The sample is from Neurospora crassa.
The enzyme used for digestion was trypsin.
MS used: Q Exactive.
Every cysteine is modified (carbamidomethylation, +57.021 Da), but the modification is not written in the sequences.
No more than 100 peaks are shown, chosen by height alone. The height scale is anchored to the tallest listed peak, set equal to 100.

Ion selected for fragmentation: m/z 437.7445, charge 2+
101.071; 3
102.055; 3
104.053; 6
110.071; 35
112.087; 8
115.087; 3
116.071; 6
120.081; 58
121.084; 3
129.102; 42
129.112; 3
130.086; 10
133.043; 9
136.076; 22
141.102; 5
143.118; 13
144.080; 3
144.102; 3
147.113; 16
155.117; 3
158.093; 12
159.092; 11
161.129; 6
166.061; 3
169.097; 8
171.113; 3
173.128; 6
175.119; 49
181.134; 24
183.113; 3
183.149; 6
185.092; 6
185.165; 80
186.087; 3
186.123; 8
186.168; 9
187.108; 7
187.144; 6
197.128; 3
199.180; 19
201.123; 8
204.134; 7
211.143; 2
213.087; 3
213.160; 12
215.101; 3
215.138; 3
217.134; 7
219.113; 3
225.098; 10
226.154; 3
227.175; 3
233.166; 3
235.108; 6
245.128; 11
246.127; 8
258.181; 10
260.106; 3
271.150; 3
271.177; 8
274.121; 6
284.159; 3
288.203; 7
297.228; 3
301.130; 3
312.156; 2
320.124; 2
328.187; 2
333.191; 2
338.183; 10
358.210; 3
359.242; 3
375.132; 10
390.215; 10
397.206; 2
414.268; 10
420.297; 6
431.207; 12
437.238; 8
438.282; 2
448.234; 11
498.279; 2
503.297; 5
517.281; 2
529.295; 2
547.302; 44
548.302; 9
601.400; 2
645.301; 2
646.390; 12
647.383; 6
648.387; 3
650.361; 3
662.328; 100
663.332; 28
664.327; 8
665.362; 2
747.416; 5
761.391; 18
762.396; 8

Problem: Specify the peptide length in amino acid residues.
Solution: Length: 7 residues.

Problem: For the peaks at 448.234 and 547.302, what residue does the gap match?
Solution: With a residue mass of 99.068, valine (V) matches the gap of 99.068.

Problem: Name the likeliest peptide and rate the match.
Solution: LVDVCLR (confident, 99%)

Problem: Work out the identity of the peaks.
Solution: 112.087 imm(R-NH3); 129.112 imm(R); 133.043 imm(C(cam)); 158.093 y1-NH3; 175.119 y1; 185.165 a2; 186.168 a2 isotope; 213.160 b2; 271.177 y2-NH3; 288.203 y2; 328.187 b3; 375.132 internal DVC; 431.207 y3-NH3; 448.234 y3; 529.295 y4-H2O; 547.302 y4; 548.302 y4 isotope; 645.301 y5-NH3; 662.328 y5; 663.332 y5 isotope; 761.391 y6; 762.396 y6 isotope